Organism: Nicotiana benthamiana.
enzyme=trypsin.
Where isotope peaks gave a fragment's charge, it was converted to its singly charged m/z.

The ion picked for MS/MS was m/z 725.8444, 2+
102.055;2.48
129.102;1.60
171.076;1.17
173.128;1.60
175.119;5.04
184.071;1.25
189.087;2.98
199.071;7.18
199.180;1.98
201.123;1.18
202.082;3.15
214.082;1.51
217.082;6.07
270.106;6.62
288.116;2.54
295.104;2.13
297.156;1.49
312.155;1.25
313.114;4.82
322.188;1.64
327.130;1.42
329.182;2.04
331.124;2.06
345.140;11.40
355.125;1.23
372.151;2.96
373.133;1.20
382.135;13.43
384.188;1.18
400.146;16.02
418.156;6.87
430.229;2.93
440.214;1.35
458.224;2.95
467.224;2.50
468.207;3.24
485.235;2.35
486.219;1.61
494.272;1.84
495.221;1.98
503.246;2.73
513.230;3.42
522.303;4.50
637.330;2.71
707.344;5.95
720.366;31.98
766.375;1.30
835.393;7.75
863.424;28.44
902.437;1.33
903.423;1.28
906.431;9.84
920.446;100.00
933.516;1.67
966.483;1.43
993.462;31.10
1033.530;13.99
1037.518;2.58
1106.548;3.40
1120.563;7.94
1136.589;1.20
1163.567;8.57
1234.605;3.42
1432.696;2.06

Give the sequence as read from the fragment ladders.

Precursor m/z = 725.8444, charge = 2+, neutral mass = 1449.674 Da.

y series, read from the C-terminus, beginning at water plus a proton (19.018):
y1 175.119: +156.101 = R
y2 322.188: +147.069 = F
y4 522.303: +200.115 = a gap, perhaps L/I + S, or T + V
y5 637.330: +115.027 = D
y6 766.375: +129.045 = E
y7 863.424: +97.049 = P
y8 920.446: +57.022 = G
y9 1033.530: +113.084 = L/I
y10 1120.563: +87.033 = S
y11 1234.605: +114.042 = N
Step from the last y ion to MH+: 216.08 = a gap, perhaps D + T, or E + S

b-ion ladder, read starting at the N-terminus, from a single proton (1.007):
b2 217.082: +216.075 = a gap, perhaps D + T, or E + S
b3 331.124: +114.042 = N
b4 418.156: +87.032 = S

Together the steps give [216.075]NSLGPED[200.115]FR, with each open stretch written as its mass. L stands for leucine or isoleucine, which have the same mass.

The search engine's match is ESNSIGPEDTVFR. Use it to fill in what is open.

ES weighs 216.075, for the gap of 216.075.
TV weighs 200.116, for the gap of 200.115.
Whole peptide: calculated 1449.674 Da, measured 1449.674.

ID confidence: 99%
Fragment assignments: 102.055 is a1, 173.128 is internal SI-CO, 175.119 is y1, 184.071 is internal SN-H2O, 189.087 is a2, 199.071 is b2-H2O, 201.123 is internal SI, 202.082 is internal SN, 217.082 is b2, 313.114 is b3-H2O, 322.188 is y2, 331.124 is b3, 400.146 is b4-H2O, 418.156 is b4, 513.230 is b5-H2O, 522.303 is y4, 637.330 is y5, 766.375 is y6, 863.424 is y7, 902.437 is y8-H2O, 903.423 is y8-NH3, 920.446 is y8, 1033.530 is y9, 1120.563 is y10, 1234.605 is y11